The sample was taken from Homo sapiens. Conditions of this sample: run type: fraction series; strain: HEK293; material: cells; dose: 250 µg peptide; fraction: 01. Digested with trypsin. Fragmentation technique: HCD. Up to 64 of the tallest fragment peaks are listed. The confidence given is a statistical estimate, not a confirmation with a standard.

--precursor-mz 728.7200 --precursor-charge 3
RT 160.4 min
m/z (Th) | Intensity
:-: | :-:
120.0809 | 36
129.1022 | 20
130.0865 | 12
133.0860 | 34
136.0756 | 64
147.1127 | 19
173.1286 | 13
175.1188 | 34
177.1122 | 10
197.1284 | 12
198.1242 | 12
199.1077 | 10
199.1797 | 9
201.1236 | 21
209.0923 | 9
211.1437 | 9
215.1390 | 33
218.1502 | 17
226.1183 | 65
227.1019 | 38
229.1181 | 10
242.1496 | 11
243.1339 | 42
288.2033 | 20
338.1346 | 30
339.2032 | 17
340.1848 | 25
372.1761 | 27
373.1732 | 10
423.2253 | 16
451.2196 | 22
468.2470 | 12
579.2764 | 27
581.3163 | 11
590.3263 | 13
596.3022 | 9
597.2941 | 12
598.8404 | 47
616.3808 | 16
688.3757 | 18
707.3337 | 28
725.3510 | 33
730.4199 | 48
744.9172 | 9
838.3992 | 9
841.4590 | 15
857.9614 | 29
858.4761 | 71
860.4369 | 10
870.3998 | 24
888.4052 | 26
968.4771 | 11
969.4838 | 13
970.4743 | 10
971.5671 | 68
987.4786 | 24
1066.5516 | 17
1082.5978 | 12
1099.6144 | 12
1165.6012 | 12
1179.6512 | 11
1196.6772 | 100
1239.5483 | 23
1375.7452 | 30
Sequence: EPELQQYVPQLQNNTILR at M+1 - high
Modified residues: none; Elemental formula: C96H155N27O31; Intensity explained: 72%; Observed mass: 2183.138 Da (M+1 peak); Order not fixed by the main ion series: E1-P2, E3-L4, N14-I16
Labelled peaks:
| m/z | ion |
|---|---|
| 175.12 | y1 |
| 288.20 | y2 |
| 616.38 | y5 |
| 730.42 | y6 |
| 858.48 | y7 |
| 971.57 | y8 |
| 1099.61 | y9 |
| 1196.68 | y10 |
| 598.84 | y10++ |
| 857.96 | y14++ |
| 227.10 | b2 |
| 597.29 | b5 |
| 725.35 | b6 |
| 888.41 | b7 |
| 987.48 | b8 |
| 841.46 | y7-NH3 |
| 1082.60 | y9-NH3 |
| 1179.65 | y10-NH3 |
| 590.33 | y10-NH3++ |
| 209.09 | b2-H2O |
| 338.13 | b3-H2O |
| 451.22 | b4-H2O |
| 579.28 | b5-H2O |
| 707.33 | b6-H2O |
| 870.40 | b7-H2O |
| 969.48 | b8-H2O |
| 199.11 | a2 |
| 197.13 | internal-VP |
| 198.12 | internal-PQ-CO |
| 215.14 | internal-TI |
| 226.12 | internal-PQ |
| 242.15 | internal-LQ |
| 243.13 | internal-EL |
| 339.20 | internal-PQL |
| 340.18 | internal-PEL |
| 468.25 | internal-PELQ |
| 596.30 | internal-PELQQ |
| 136.08 | immonium Y |